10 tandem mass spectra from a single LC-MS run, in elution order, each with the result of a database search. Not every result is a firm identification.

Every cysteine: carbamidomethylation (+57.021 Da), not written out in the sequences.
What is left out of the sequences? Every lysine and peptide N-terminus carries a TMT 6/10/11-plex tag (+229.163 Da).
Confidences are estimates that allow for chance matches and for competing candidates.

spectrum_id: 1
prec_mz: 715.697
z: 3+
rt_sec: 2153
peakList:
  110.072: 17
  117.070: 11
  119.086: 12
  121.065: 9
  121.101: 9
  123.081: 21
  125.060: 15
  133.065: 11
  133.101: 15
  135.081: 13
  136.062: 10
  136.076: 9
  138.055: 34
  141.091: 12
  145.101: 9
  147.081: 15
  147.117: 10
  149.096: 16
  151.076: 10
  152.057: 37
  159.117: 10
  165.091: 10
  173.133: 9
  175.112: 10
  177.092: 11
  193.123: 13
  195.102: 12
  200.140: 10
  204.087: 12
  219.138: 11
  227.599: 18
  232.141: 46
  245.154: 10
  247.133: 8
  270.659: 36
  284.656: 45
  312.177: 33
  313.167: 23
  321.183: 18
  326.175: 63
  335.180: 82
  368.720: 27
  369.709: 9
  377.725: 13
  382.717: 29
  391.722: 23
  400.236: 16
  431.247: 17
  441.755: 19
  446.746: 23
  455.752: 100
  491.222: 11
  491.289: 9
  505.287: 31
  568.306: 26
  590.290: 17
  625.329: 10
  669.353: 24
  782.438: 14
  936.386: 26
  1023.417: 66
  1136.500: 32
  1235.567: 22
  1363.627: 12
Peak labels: y2 +GR at 232.141, y5 +GSD at 491.222, y6 +V at 590.290, y9 +GCE at 936.386, y10 +S at 1023.417, y11 +I at 1136.500, y12 +V at 1235.567, y13 +Q at 1363.627, b3 +GGS at 431.247, b4 +H at 568.306, b4 2+ at 284.656, b5 +T at 669.353, b5 2+ at 335.180, b6 +I at 782.438, b6 2+ at 391.722, b7 2+ +Q at 455.752, b8 2+ +V at 505.287, b5-H2O 2+ at 326.175, b6-H2O 2+ at 382.717, b7-H2O 2+ at 446.746, H immonium at 110.072
Sequence: GGSHTIQVISGCEVGSDGR (confidence 99%)

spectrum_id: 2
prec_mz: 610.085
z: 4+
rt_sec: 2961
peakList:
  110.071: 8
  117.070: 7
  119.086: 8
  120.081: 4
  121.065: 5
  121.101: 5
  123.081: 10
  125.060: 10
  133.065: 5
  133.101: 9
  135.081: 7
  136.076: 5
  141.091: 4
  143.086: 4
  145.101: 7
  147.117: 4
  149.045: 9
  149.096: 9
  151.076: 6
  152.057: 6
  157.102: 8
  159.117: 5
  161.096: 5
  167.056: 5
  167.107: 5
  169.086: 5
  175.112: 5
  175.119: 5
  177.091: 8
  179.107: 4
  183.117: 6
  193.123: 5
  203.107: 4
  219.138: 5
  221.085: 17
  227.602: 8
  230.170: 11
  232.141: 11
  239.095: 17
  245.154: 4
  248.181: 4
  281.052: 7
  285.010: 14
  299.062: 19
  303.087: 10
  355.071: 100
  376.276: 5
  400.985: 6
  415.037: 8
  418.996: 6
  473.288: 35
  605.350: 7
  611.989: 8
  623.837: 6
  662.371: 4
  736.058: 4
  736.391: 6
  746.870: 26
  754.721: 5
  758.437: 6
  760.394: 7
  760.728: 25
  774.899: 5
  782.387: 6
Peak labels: y1 +R at 175.119, y2 +G at 232.141, y7 2+ at 473.288, y12 2+ at 774.899, b3 +FVE at 605.350, b4 +G at 662.371, b9 2+ at 623.837, b11 2+ +MD at 746.870, b12 2+ +A at 782.387, b16 3+ at 736.058, y5-NH3 at 758.437, F immonium at 120.081, intact tag at 230.170, b16 3+ iso1 at 736.391
Sequence: FVEGAREVEMDAVGKEGR (confidence 90%)

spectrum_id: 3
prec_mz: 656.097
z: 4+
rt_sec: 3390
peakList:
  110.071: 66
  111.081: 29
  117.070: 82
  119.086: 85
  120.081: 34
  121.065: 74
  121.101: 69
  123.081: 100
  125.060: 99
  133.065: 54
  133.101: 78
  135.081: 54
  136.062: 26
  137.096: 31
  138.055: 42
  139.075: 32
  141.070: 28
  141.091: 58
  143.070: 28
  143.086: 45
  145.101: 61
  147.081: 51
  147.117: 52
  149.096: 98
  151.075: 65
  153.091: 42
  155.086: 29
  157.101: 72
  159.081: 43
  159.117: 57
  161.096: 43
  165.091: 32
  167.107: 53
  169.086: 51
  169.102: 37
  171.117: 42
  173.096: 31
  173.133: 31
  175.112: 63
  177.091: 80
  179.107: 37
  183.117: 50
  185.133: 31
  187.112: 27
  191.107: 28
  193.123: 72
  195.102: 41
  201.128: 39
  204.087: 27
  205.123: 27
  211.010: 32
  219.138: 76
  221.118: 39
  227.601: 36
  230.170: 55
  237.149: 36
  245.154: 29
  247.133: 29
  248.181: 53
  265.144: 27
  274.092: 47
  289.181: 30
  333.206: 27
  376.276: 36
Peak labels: y1 +K at 376.276, H immonium at 110.071, F immonium at 120.081, intact tag at 230.170
Sequence: AFTHTAQYDEAISDYFRK (confidence 60%); else other (confidence 40%)

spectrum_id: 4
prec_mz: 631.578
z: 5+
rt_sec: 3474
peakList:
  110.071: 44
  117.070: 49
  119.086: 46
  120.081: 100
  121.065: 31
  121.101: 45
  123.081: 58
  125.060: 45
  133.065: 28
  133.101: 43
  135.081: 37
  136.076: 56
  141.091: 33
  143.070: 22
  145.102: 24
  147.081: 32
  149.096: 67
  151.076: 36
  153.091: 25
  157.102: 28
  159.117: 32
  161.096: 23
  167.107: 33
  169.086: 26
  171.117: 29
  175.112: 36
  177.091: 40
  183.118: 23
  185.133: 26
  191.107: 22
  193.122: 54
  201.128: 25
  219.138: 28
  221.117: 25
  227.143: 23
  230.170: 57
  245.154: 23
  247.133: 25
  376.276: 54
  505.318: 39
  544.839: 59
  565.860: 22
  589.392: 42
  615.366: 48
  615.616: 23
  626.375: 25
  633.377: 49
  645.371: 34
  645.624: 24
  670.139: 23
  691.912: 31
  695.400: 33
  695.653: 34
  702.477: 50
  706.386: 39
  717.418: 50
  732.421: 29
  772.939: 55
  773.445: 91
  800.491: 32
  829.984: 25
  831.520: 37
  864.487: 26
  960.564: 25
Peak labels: y8 at 800.491, b6 2+ at 544.839, b7 2+ +Y at 626.375, b8 2+ +C at 706.386, Y immonium at 136.076, intact tag at 230.170
Sequence: IVSSKDYCVTANSKLVIITAGAR (confidence 60%); else other (confidence 40%)

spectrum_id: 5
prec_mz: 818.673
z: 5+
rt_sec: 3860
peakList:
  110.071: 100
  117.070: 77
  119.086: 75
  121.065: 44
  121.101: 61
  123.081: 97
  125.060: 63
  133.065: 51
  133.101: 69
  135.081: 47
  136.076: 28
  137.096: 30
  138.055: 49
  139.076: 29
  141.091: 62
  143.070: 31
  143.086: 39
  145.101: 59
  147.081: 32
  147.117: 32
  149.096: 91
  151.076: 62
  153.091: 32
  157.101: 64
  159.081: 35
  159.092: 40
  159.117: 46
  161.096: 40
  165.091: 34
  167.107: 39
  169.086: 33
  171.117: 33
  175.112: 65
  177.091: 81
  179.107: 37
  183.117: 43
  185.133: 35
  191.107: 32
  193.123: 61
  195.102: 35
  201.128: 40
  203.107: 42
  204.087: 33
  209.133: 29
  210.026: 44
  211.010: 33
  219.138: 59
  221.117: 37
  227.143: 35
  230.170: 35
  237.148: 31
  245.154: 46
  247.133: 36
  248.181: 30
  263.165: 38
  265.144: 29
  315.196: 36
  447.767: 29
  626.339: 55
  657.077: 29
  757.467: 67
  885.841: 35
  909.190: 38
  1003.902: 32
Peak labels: y14 3+ at 657.077, y21 3+ at 909.190, y24 3+ +GNI at 1003.902, b5 at 757.467, b6 2+ +H at 447.767, b9 2+ +WGN at 626.339, H immonium at 110.071, W immonium at 159.092, intact tag at 230.170
Sequence: VIEVSHWGNIAVEENVDLKHTGAVLKGPFSR (confidence 60%); else other (confidence 40%)

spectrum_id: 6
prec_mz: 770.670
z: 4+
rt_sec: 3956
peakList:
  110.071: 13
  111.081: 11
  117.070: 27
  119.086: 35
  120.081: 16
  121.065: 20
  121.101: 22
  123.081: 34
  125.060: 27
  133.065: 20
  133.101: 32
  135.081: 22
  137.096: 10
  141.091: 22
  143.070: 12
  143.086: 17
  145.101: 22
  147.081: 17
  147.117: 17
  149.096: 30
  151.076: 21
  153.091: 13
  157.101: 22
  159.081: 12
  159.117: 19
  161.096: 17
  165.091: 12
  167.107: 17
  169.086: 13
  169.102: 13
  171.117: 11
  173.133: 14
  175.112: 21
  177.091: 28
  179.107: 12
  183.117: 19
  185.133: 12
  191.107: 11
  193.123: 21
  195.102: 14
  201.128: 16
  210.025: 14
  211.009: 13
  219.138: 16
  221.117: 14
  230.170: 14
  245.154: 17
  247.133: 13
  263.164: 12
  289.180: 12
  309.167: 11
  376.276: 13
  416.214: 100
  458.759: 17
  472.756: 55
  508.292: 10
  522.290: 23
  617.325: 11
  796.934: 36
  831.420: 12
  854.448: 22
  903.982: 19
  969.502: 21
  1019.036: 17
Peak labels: y14 2+ at 796.934, y15 2+ +D at 854.448, y16 2+ +V at 903.982, y17 2+ +M at 969.502, y18 2+ +V at 1019.036, b3 +YSH at 617.325, b3 2+ at 309.167, b5 +VD at 831.420, b5 2+ at 416.214, b6 2+ +L at 472.756, b7 2+ +V at 522.290, H immonium at 110.071, F immonium at 120.081, intact tag at 230.170
Sequence: YSHVDLVVMVDGFEGEKGAVVAGSR (confidence 90%)

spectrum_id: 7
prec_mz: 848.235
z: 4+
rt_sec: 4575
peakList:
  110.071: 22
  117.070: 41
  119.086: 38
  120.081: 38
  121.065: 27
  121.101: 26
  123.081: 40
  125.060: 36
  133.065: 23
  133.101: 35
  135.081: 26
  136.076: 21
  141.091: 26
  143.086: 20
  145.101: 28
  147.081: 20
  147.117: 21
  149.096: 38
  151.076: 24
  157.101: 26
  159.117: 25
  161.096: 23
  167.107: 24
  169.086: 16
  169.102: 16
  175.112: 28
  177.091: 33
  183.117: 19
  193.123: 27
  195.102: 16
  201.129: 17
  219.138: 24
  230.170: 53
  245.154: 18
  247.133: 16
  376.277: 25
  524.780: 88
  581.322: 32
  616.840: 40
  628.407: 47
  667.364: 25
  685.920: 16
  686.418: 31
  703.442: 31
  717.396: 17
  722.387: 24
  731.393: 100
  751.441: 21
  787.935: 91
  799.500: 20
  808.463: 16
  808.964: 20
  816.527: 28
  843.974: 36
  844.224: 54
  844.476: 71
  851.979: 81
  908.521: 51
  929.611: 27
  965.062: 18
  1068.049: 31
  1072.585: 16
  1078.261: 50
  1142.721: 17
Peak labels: y1 +K at 376.277, y5 at 703.442, y6 +L at 816.527, y7 +I at 929.611, y9 +NV at 1142.721, y10 2+ +I at 628.407, y11 2+ +D at 685.920, y12 2+ +M at 751.441, y13 2+ +N at 808.463, y14 2+ +S at 851.979, y15 2+ +I at 908.521, y16 2+ +L at 965.062, b5 2+ at 524.780, b6 2+ +I at 581.322, b7 2+ +A at 616.840, b8 2+ +T at 667.364, b9 2+ +Q at 731.393, b10 2+ +L at 787.935, b11 2+ +I at 844.476, b15 2+ at 1068.049, y5-NH3 at 686.418, y6-NH3 at 799.500, b9-H2O 2+ at 722.387, p-NH3 4+ at 843.974, intact tag at 230.170, y13 2+ iso1 at 808.964, p-NH3 4+ iso1 at 844.224
Sequence: EGCKDIATQLISNMDINVILGGGRK (confidence 99%)

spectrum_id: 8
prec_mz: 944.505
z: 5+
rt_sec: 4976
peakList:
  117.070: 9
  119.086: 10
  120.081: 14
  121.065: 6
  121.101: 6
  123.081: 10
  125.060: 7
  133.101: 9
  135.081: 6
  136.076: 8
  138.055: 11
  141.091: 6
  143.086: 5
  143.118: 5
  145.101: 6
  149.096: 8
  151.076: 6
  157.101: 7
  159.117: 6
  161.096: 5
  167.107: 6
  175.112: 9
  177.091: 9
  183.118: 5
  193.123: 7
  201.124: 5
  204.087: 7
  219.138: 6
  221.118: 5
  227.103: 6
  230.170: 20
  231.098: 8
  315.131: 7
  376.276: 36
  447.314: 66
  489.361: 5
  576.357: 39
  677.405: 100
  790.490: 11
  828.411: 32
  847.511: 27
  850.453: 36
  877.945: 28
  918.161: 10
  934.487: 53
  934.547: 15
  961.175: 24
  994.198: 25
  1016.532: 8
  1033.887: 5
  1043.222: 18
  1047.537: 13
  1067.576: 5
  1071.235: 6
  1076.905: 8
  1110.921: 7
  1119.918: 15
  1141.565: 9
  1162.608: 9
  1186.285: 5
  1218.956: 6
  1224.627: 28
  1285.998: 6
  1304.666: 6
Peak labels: y1 +K at 376.276, y2 +A at 447.314, y3 +E at 576.357, y4 +T at 677.405, y5 +I at 790.490, y6 +G at 847.511, y7 +S at 934.547, b6 at 850.453, b12 2+ at 828.411, b13 2+ +V at 877.945, b14 2+ +L at 934.487, b16 2+ +PE at 1047.537, b18 2+ +MG at 1141.565, b20 3+ +IK at 918.161, b21 3+ +E at 961.175, b22 3+ +V at 994.198, b23 3+ +F at 1043.222, b24 3+ +T at 1076.905, b25 3+ +E at 1119.918, b26 3+ +Q at 1162.608, b27 3+ +A at 1186.285, b28 3+ +D at 1224.627, internal-SI at 201.124, internal-PE at 227.103, internal-TE at 231.098, internal-QAD at 315.131, F immonium at 120.081, Y immonium at 136.076, intact tag at 230.170
Sequence: FSIASDYRLEEDVLPEMGIKEVFTEQADLSGITEAK (confidence 99%)

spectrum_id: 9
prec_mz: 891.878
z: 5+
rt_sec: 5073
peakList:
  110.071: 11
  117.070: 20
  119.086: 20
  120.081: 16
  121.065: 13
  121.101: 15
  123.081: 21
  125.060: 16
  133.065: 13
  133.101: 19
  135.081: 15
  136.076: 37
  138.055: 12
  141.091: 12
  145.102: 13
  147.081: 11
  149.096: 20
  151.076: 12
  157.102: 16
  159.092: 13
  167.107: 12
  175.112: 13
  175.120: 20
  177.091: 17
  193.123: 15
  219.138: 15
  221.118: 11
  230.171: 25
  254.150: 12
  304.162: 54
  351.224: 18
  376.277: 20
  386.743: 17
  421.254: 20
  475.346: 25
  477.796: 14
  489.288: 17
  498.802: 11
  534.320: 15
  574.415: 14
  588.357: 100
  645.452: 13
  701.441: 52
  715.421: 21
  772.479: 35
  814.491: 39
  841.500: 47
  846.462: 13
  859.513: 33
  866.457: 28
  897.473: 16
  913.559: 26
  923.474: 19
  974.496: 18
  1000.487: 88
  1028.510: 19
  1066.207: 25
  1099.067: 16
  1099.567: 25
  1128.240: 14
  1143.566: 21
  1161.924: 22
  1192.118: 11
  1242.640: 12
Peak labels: y1 +R at 175.120, y2 +E at 304.162, y8 at 1000.487, y13 2+ at 923.474, y18 3+ at 897.473, y21 3+ +YDD at 1028.510, y22 3+ +L at 1066.207, y24 3+ +SV at 1128.240, y25 3+ +T at 1161.924, b3 +GTT at 489.288, b4 +V at 588.357, b5 +I at 701.441, b6 +A at 772.479, b7 +S at 859.513, b7-H2O at 841.500, internal-PEKFD at 846.462, H immonium at 110.071, F immonium at 120.081, Y immonium at 136.076, intact tag at 230.171
Sequence: GTTVIASLTSVLYDDKEFPNPEKFDPSHFLDER (confidence 90%)

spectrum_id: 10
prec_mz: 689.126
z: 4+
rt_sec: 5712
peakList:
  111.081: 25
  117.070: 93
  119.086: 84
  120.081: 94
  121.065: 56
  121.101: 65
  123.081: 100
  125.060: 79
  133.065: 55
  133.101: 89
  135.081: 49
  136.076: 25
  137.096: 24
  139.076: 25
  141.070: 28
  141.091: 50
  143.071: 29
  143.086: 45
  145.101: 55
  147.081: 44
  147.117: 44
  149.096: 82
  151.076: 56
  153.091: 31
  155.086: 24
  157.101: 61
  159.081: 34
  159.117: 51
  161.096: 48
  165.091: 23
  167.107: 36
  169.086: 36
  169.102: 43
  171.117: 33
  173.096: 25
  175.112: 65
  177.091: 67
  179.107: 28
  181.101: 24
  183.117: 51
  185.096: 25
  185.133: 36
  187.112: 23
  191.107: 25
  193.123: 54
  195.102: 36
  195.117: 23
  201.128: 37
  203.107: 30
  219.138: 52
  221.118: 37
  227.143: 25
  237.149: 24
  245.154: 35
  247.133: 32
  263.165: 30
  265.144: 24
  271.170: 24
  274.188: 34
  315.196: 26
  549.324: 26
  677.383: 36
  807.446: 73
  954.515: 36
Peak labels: y2 +VR at 274.188, b3 +YGV at 549.324, b4 +Q at 677.383, F immonium at 120.081, Y immonium at 136.076
Sequence: YGVQLSQIQSVISGFEAQLSDVR (confidence 60%); else other (confidence 40%)

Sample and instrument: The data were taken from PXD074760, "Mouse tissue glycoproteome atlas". The material is from Mus musculus. This study builds a tissue-resolved N-glycoproteome and proteome atlas of adult male and female C57BL/6N mice across 19 tissues to find sex-linked glycosylation differences. For each tissue, digests from five male and five female mice plus a pooled reference were TMT11plex-labelled, then analysed as HILIC-enriched glycopeptide and unenriched peptide fractions. The sample: strain: C57BL/6N; material: small intestine; extract: glycopeptide enriched (ZIC-HILIC); sex: 5 male and 5 female mice plus pooled reference in one TMT set. Protease for the digest: trypsin. These are HCD spectra acquired on Orbitrap Exploris 240.